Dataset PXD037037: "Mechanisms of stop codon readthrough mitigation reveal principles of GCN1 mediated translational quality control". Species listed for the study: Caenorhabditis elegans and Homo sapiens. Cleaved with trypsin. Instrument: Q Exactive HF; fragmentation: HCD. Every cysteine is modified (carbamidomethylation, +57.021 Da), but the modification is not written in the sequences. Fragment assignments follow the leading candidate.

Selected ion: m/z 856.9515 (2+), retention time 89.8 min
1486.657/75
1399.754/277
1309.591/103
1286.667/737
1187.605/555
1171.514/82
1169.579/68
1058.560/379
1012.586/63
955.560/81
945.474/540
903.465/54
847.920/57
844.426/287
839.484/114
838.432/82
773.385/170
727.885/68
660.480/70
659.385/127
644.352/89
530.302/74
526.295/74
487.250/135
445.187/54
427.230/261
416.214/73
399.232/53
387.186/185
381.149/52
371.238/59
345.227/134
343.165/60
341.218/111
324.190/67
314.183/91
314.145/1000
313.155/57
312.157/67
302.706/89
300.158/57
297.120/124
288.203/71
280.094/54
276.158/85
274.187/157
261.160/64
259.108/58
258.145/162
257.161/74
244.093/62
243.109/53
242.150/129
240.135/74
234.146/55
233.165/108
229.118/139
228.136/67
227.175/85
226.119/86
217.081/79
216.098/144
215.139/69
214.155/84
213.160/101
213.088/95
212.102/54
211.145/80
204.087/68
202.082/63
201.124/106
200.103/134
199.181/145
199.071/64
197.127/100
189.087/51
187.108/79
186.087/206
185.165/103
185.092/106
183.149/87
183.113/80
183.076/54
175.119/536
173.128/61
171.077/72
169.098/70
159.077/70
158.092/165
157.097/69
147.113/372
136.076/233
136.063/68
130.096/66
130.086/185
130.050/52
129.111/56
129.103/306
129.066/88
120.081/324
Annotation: 314.145 -> b3; 1286.667 -> y12; 1187.605 -> y11; 945.474 -> y9; 175.119 -> y1; 1058.560 -> y10; 844.426 -> y8; 1399.754 -> y13; 427.230 -> b4; 186.087 -> b2; 773.385 -> y7; 158.092 -> a2; 274.187 -> y2; 216.098 -> int. EN-CO; 229.118 -> int. VE; 200.103 -> int. AQ; 242.150 -> int. QI; 297.120 -> b3-NH3; 341.218 -> int. QIV; 201.124 -> int. VE-CO; 185.165 -> int. IV-CO; 213.160 -> int. IV; 197.127 -> int. IT-H2O; 644.352 -> y6; 129.066 -> int. GA; 214.155 -> int. QI-CO; 530.302 -> y5; 257.161 -> y2-NH3; 526.295 -> b5; 215.139 -> int. IT; 1169.579 -> y11-H2O; 228.136 -> int. QV; 244.093 -> int. EN; 243.109 -> int. NGA; 399.232 -> a4
Rank 1: NAQIVEITAENGAQVR (0.99)
Formula: C71H121N23O26
Theoretical neutral mass: 1711.8853 Da
Bonds covered: 12 of 15
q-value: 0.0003
From protein: ER membrane protein complex subunit 1 (emc-1, H2L0C0)
Residues: 269-284
Precursor neutral mass: 1711.888 Da
Order not shown by the fragments: N1-A2, G12-Q14